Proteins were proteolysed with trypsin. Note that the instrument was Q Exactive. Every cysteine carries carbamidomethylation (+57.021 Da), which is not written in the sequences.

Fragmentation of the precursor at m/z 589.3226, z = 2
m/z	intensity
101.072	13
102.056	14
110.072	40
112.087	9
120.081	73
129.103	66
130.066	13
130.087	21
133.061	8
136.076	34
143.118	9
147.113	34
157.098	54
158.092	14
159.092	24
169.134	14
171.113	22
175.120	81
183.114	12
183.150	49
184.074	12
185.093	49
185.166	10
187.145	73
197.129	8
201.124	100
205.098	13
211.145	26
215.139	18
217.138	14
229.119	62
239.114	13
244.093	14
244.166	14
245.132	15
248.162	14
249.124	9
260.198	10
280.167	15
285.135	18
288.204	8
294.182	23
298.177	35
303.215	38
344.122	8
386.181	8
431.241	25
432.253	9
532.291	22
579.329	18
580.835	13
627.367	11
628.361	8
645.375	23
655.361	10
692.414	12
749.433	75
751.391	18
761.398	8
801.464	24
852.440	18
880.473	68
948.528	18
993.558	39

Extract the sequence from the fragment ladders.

The precursor at m/z 589.3226, charge 2+, has a neutral mass of 1176.631 Da.

y ladder, starting at 19.018 for water plus a proton, read from the C-terminus:
y1 175.120: +156.102 = R
y2 303.215: +128.095 = K
y4 579.329: +276.114 = possibly E + F
y5 692.414: +113.085 = L/I
y6 749.433: +57.019 = G
y7 880.473: +131.040 = M
y8 993.558: +113.085 = L/I
From the last y ion to the intact peptide (MH+): 184.08 = possibly P + S

b series (read from the N-terminus; start 1.007, a proton):
b2 185.093: +184.086 = possibly P + S
b3 298.177: +113.084 = L/I

Partial sequence: <gap 184.086>LMGL<gap 276.114>KR. Any L could be I.

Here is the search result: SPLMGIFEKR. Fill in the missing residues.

184.086 = SP (calculated 184.085)
276.114 = FE (calculated 276.111)
Total: 1176.633 Da calculated, 1176.631 Da from the precursor.

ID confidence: very strong, 99%
Fragment ions: 102.06 imm(E); 112.09 imm(R-17); 120.08 imm(F); 157.10 a2; 158.09 y1-17; 175.12 y1; 185.09 b2; 280.17 b3-18; 298.18 b3; 303.22 y2; 579.33 y4; 692.41 y5; 749.43 y6; 880.47 y7; 993.56 y8